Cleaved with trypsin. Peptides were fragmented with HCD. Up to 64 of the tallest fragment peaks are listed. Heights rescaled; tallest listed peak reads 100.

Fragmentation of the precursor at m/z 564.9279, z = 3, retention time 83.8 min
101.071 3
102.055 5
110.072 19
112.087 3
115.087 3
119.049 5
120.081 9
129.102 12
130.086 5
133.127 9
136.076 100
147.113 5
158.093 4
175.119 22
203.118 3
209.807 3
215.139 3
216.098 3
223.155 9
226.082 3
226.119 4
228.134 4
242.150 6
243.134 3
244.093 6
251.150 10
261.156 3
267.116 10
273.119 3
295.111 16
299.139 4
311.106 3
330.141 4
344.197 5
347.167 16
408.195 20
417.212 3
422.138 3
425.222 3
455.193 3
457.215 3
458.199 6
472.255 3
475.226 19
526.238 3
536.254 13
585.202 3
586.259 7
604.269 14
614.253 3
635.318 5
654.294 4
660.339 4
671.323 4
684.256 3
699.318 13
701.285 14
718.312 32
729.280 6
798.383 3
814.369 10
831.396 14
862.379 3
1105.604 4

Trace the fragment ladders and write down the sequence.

Precursor at m/z 564.9279 and 3+, hence neutral mass 1691.762 Da.

We read the y series from the C-terminus, starting from water plus a proton (19.018):
y1 175.119: +156.101 = R
y3 347.167: +172.048 = a mass that would fit D + G
y4 475.226: +128.059 = Q
y5 604.269: +129.043 = E
y6 718.312: +114.043 = N
y7 831.396: +113.084 = L/I
Spacing between the final y ion and MH+: 861.37 = a gap, not read here

b series, read from the N-terminus, beginning at a proton (1.007):
b2 295.111: +294.104 = a mass that would fit F + M(+15.99), or M + Y
b3 408.195: +113.084 = L/I
b4 536.254: +128.059 = Q
b5 699.318: +163.064 = Y
b6 862.379: +163.061 = Y

Combined: [294.104 Da]LQYYLNEQ[172.048 Da]R. These steps give only the mass of each gap. Leu and Ile weigh the same, so both are written L.

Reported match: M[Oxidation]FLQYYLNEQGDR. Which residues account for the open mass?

The gap of 294.104 is M[Oxidation]F, calculated 294.104.
The gap of 172.048 is GD, calculated 172.048.
The whole peptide comes to 1691.761 Da, against 1691.762 measured.

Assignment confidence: very strong
Peak assignments: 101.071 -> Q immonium, 102.055 -> E immonium, 112.087 -> R-NH3 immonium, 120.081 -> F immonium, 136.076 -> Y immonium, 158.093 -> y1-NH3, 175.119 -> y1, 216.098 -> NE-CO internal, 226.082 -> NE-H2O internal, 228.134 -> LN internal, 242.150 -> LQ internal, 244.093 -> NE internal, 267.116 -> a2, 273.119 -> y2-NH3, 295.111 -> b2, 330.141 -> y3-NH3, 344.197 -> b3-CH4SO, 347.167 -> y3, 408.195 -> b3, 455.193 -> QYY internal, 457.215 -> y4-H2O, 458.199 -> y4-NH3, 472.255 -> b4-CH4SO, 475.226 -> y4, 536.254 -> b4, 586.259 -> y5-H2O, 604.269 -> y5, 635.318 -> b5-CH4SO, 671.323 -> a5, 699.318 -> b5, 701.285 -> y6-NH3, 718.312 -> y6, 798.383 -> b6-CH4SO, 814.369 -> y7-NH3, 831.396 -> y7, 862.379 -> b6